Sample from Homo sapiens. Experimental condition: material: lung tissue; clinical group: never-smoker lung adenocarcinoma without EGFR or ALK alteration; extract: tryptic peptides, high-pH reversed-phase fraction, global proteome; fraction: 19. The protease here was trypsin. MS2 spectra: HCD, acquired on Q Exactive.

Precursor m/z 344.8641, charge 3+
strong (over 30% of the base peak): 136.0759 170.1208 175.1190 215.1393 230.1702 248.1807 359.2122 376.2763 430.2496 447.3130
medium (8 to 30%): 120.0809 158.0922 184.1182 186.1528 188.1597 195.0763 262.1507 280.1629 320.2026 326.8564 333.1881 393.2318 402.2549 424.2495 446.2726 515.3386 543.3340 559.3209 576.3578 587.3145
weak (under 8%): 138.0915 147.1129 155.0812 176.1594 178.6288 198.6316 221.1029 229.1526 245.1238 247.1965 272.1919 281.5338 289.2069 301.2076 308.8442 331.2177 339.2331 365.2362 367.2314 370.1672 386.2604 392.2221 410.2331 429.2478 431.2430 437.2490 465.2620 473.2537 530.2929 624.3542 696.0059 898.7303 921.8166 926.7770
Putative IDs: {"(+229.16)-HGYIASR": "98%"}
PTMs: a TMT 6/10/11-plex tag on the N-terminus; Precursor mass error: -1.0 ppm; Share of listed intensity explained: 34%; Cleavages seen: 6 of 6; Protein match: Gastrokine-2 (GKN2, Q86XP6); Position in protein: 68-74; Protein's organism: Homo sapiens; Order not fixed by the main ion series: none
Labelled peaks: imm. Y 136.0759 | y1-NH3 158.0922 | y1 175.1190 | b1^2 184.1182 | cleaved tag 230.1702 | y2-NH3 245.1238 | y2 262.1507 | y3 333.1881 | a1 339.2331 | b1 367.2314 | b2 424.2495 | y4-NH3 429.2478 | y4 446.2726 | a3 559.3209 | b3 587.3145